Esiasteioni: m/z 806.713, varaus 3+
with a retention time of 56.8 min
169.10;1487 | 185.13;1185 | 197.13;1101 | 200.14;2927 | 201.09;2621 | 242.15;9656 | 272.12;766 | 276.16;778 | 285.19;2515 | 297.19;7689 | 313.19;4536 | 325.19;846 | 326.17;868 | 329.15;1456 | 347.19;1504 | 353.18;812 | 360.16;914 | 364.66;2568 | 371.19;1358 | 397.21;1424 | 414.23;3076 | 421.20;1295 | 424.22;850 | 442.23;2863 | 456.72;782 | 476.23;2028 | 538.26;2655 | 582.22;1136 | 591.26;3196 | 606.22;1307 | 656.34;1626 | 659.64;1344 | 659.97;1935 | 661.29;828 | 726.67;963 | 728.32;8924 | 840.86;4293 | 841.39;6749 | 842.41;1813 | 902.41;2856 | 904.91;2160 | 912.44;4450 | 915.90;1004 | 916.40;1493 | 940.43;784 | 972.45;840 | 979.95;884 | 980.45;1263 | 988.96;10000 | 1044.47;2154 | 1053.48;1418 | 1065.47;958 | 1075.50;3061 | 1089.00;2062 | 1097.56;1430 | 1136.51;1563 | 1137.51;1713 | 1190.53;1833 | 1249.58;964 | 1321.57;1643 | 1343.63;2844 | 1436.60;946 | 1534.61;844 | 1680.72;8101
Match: AGLAEPAKPFDMDYAIHDEAEK (99%)
Mods: none; Explained intensity: 79%; Cleavages seen: 18 of 21; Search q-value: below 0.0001; Taxon: Paracoccus denitrificans; Neutral mass: 2417.117 Da
Annotated peaks: 169.10: int PA; 185.13: int LA; 200.14: int AK; 201.09: int AE; 242.15: b3; 276.16: y2; 285.19: a4; 297.19: int PAK; 313.19: b4; 347.19: y3; 360.16: int PFD; 364.66: y6++; 371.19: int GLAE; 414.23: a5; 421.20: y7++; 424.22: b5-H2O; 442.23: b5; 456.72: y8++; 476.23: y4; 538.26: y9++; 591.26: y5; 606.22: int PFDMD; 656.34: int PAKPFD; 661.29: y11++; 728.32: y6; 840.86: y14++; 904.91: y15++; 912.44: y8; 940.43: y16++; 979.95: y17-H2O++; 980.45: y17-NH3++; 988.96: y17++; 1044.47: y18-H2O++; 1053.48: y18++; 1075.50: y9; 1089.00: y19++; 1097.56: b11; 1136.51: b21++; 1190.53: y10; 1321.57: y11; 1343.63: b13; 1436.60: y12; 1680.72: y14

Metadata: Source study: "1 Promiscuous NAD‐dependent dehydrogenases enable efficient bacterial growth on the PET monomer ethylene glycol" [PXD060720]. Species: Paracoccus denitrificans SD1. Sample conditions: material: cells. The digesting enzyme was trypsin. The spectra come from Orbitrap Exploris 480, and fragmentation was by HCD.